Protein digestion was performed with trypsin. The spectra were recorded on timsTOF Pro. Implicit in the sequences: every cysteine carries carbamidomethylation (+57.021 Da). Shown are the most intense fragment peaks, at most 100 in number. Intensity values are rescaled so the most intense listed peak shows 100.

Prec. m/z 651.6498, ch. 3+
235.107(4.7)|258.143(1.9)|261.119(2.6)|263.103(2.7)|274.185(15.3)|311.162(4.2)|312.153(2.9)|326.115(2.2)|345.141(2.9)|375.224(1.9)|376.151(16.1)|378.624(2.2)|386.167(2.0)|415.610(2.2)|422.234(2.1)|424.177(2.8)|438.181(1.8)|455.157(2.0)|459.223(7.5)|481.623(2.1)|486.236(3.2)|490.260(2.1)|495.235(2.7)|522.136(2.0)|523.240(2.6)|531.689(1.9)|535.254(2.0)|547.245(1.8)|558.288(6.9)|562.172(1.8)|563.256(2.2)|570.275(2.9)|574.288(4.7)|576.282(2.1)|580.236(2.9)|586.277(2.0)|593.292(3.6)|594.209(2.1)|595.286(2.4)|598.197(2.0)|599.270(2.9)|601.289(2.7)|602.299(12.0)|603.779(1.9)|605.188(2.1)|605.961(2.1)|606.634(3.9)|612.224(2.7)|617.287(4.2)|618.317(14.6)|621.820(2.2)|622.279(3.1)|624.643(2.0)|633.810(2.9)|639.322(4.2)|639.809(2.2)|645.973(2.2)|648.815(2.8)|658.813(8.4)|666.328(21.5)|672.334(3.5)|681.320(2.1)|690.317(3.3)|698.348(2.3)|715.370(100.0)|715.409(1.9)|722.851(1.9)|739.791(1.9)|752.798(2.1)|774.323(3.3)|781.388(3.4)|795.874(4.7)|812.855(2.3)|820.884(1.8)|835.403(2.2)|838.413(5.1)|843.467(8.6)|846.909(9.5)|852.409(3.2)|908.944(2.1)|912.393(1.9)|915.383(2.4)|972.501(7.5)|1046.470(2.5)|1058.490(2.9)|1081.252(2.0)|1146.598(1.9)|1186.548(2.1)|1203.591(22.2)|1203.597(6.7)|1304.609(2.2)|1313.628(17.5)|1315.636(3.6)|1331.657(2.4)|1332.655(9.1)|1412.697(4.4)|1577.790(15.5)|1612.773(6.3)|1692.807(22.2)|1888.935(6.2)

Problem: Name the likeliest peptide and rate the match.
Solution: M[+15.9949]LDFVQGSSEKPQTDVR [confident]

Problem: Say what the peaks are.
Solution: 235.107: int. DF-CO, 258.143: int. EK, 263.103: int. DF, 274.185: y2, 312.153: b3-CH4SO, 345.141: int. QTD, 376.151: b3, 422.234: y7++, 459.223: b4-CH4SO, 490.260: y4, 558.288: b5-CH4SO, 593.292: y11-H2O++, 601.289: y5-NH3, 602.299: y11++, 618.317: y5, 622.279: b5, 645.973: parent-NH3+++, 666.328: y12++, 698.348: y6-NH3, 715.370: y6, 838.413: y15-NH3++, 843.467: y7, 846.909: y15++, 972.501: y8, 1046.470: b10-CH4SO, 1186.548: y11-NH3, 1203.597: y11, 1313.628: y12-H2O, 1331.657: y12, 1412.697: y13-H2O, 1577.790: y14, 1692.807: y15

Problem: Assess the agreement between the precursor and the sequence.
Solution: The theoretical m/z is 651.6509, which gives an error of -1.7 ppm.

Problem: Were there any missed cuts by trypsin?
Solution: No.

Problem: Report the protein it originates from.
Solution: Neutral alpha-glucosidase AB (LOC113091080, A0A6P6NUK2, Carassius auratus), residues 331 to 347; it is shared, with other genes numbering 32.

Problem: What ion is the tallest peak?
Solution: The signal at m/z 715.370 corresponds to y6, namely the last 6 residues (PQTDVR), charge 1+.